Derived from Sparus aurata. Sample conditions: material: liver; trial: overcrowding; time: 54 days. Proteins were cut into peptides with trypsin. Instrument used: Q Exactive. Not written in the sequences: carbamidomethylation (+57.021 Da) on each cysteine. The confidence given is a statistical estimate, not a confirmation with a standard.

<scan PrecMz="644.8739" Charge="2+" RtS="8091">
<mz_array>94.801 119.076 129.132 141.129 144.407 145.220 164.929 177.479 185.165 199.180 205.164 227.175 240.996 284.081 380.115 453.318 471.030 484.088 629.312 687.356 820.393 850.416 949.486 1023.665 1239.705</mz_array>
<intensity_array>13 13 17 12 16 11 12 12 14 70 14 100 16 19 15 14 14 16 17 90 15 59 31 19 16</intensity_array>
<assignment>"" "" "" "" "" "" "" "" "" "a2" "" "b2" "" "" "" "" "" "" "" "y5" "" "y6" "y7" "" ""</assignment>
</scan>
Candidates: {"LLIVYPWTQR": "90%"}
Modified residues: none | Chemical formula: C63H97N15O14 | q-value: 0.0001 | Precursor neutral mass: 1287.733 Da